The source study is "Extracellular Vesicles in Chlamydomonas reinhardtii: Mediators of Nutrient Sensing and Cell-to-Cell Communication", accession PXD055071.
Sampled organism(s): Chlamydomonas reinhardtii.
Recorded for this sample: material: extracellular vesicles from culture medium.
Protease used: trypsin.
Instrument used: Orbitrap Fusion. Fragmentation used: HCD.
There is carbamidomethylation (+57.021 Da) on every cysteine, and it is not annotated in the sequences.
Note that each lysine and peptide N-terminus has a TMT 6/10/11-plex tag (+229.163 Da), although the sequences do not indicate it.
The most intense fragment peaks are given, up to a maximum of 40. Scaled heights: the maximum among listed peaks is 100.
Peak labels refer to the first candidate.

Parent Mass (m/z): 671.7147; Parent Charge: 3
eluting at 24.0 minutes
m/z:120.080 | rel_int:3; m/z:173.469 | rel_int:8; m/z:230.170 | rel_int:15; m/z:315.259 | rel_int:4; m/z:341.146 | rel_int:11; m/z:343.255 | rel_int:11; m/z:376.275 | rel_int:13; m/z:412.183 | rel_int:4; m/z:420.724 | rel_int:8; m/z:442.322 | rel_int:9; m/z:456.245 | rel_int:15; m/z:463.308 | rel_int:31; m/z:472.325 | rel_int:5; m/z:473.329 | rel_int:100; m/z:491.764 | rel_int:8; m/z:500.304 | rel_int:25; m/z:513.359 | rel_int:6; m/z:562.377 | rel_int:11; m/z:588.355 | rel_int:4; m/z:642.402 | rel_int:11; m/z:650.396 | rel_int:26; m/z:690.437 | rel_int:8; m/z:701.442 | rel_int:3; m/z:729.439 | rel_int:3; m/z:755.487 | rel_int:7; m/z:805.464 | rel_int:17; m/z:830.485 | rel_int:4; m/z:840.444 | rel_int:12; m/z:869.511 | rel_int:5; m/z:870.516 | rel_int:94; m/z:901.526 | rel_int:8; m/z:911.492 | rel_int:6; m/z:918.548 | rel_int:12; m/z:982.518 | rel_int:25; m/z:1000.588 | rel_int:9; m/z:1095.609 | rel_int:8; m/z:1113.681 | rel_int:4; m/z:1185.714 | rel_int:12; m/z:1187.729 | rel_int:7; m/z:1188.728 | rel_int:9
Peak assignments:
- 376.275: y1
- 463.308: y2
- 562.377: y3
- 690.437: y4
- 805.464: y5
- 918.548: y6
- 500.304: b3
- 840.444: b7
- 982.518: b9
- 1095.609: b10
- 901.526: y6-NH3
- 341.146: internal-PGAD
- 412.183: internal-PGADA
- 456.245: internal-IDQV
- 230.170: tag ion
Hits: {"QAAPGADAAIIDQVSK": "90%"}
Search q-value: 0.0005
Protein's organism: Chlamydomonas reinhardtii
Measured neutral mass: 2012.122 Da
Order not shown by the fragments: Q1-A3, P4-D7
Probably mixed in: LVAEIDPK/2 at m/z 671.92, with b2 442.322, y2 473.329, b3 513.359, y3 588.355, b4 642.402, y4 701.442, b5 755.487, y5 830.485, b6 870.516, y7 1000.588